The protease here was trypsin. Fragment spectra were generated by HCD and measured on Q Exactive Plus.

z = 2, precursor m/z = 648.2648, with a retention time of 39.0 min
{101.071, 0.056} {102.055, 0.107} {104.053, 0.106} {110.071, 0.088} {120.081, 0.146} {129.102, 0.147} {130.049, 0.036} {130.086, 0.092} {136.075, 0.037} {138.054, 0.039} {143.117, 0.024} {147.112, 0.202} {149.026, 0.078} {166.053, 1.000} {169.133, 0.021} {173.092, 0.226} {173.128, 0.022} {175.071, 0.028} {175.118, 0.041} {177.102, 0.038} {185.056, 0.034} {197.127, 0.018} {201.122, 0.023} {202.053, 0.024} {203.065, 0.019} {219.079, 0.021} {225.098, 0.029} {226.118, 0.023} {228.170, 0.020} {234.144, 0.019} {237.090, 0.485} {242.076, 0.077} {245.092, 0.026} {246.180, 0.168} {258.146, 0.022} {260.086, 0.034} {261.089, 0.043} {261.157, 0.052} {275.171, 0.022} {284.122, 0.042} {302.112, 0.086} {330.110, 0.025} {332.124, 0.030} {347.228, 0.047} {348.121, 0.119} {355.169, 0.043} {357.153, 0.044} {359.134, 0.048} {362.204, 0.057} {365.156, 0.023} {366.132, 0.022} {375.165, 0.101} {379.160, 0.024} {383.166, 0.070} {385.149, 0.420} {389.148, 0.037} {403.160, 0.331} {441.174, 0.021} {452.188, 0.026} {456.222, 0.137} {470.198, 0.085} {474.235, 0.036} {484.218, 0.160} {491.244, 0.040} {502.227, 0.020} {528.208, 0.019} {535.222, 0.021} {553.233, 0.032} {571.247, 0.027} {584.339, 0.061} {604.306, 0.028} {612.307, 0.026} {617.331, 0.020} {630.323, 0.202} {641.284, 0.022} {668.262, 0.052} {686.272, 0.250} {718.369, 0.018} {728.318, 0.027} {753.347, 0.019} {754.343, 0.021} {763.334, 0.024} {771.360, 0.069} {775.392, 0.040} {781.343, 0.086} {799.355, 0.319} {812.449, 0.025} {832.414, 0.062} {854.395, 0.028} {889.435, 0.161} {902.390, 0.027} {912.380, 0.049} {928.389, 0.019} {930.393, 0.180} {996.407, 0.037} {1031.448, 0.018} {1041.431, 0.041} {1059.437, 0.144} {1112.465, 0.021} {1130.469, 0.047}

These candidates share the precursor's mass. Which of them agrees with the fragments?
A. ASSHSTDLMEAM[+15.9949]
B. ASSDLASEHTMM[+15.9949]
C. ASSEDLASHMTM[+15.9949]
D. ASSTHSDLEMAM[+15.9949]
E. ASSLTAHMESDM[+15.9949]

A fits best.

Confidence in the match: secure, 99%
Peak annotations:
imm(E) 102.055
imm(M) 104.053
imm(H) 110.071
y1+ 166.053
y2-CH4SO+ 173.092
internal-SS 175.071
y2-H2O+ 219.079
internal-SH 225.098
y2+ 237.090
internal-ME 261.089
internal-MEA 332.124
y3-H2O+ 348.121
a4+ 355.169
b4-H2O+ 365.156
y3+ 366.132
b4+ 383.166
internal-HSTD 441.174
b5-H2O+ 452.188
b5+ 470.198
b6-H2O+ 553.233
b6+ 571.247
b7-H2O+ 668.262
b7+ 686.272
a8+ 771.360
b8-H2O+ 781.343
b8+ 799.355
b9-H2O+ 912.380
b9+ 930.393
a10+ 1031.448
b10-H2O+ 1041.431
b10+ 1059.437
b11-H2O+ 1112.465
b11+ 1130.469